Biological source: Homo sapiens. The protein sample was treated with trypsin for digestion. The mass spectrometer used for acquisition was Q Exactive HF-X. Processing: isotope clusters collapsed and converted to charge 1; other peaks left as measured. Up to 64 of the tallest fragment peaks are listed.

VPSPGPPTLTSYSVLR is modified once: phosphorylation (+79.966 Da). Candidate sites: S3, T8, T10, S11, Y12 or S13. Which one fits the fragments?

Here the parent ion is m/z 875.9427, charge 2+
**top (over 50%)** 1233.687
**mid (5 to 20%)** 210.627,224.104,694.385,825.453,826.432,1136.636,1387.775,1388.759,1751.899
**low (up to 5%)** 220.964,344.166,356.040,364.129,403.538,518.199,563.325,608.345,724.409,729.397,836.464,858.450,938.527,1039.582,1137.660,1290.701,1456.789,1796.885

Site assignment: S3 (VPS[Phospho]PGPPTLTSYSVLR). What is seen for y13(2+) at 694.385, y10 at 1136.636 and y11 at 1233.687 fits S3 and does not fit T8. y13(2+) at 694.385, y10 at 1136.636 and y11 at 1233.687: consistent with S3, not with T10. A fit to y13(2+) at 694.385, y10 at 1136.636 and y11 at 1233.687 is obtained with S3 and not with S11.

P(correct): 0.99
Assigned peaks:
| m/z | ion |
|---|---|
| 1233.687 | y11 |
| 1136.636 | y10 |
| 694.385 | y13(2+) |
| 1387.775 | y13 |
| 825.453 | y7 |
| 1039.582 | y9 |
| 364.129 | b3 |
| 938.527 | y8 |
| 1290.701 | y12 |
| 1456.789 | y14-H3PO4 |
| 608.345 | y11-H2O(2+) |
| 518.199 | b5 |
| 724.409 | y6 |